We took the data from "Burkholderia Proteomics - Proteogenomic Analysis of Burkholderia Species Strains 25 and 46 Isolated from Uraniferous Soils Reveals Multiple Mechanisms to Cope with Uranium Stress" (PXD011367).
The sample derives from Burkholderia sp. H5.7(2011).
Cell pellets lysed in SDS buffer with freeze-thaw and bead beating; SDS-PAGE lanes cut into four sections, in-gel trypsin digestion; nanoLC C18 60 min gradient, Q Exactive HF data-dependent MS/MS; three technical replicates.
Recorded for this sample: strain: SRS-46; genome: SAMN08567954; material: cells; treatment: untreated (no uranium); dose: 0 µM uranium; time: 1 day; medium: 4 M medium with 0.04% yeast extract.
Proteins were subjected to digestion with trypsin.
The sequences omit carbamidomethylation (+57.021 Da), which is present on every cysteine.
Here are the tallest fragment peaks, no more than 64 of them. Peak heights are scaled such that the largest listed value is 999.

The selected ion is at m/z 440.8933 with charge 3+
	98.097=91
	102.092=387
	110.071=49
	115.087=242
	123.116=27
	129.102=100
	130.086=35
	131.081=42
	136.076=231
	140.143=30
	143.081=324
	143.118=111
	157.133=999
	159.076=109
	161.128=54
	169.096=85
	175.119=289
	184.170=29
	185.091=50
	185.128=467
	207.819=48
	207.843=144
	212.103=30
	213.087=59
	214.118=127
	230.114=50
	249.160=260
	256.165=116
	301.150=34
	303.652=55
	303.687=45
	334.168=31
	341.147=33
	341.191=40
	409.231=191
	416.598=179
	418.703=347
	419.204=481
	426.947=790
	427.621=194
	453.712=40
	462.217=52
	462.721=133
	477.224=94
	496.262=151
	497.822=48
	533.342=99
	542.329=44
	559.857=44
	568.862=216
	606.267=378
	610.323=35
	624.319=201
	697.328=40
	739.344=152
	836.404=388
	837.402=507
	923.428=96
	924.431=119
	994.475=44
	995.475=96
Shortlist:
1) ALAAASPDQSPHR [0.99]
Mods: none
Elemental formula: C55H89N19O19
Calculated monoisotopic mass: 1319.6582 Da
Cleavages seen: 10 of 12
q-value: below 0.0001
Observed mass: 1319.658 Da
Fragment annotation:
	98.097=91 none
	102.092=387 none
	110.071=49 Imm-H
	115.087=242 none
	123.116=27 none
	129.102=100 none
	130.086=35 none
	131.081=42 none
	136.076=231 none
	140.143=30 none
	143.081=324 none
	143.118=111 none
	157.133=999 a(2)
	159.076=109 none
	161.128=54 none
	169.096=85 none
	175.119=289 y(1)
	184.170=29 none
	185.091=50 none
	185.128=467 b(2)
	207.819=48 none
	207.843=144 none
	212.103=30 internal AAS-H2O
	213.087=59 none
	214.118=127 internal AAA
	230.114=50 internal AAS
	249.160=260 none
	256.165=116 b(3)
	301.150=34 internal AAAS
	303.652=55 none
	303.687=45 none
	334.168=31 none
	341.147=33 internal PDQ
	341.191=40 none
	409.231=191 y(3)
	416.598=179 none
	418.703=347 y(7)(2+)
	419.204=481 none
	426.947=790 none
	427.621=194 none
	453.712=40 y(8)-NH3(2+)
	462.217=52 y(8)(2+)
	462.721=133 none
	477.224=94 none
	496.262=151 y(4)
	497.822=48 none
	533.342=99 none
	542.329=44 none
	559.857=44 none
	568.862=216 none
	606.267=378 none
	610.323=35 none
	624.319=201 y(5)
	697.328=40 none
	739.344=152 y(6)
	836.404=388 y(7)
	837.402=507 none
	923.428=96 y(8)
	924.431=119 none
	994.475=44 y(9)
	995.475=96 none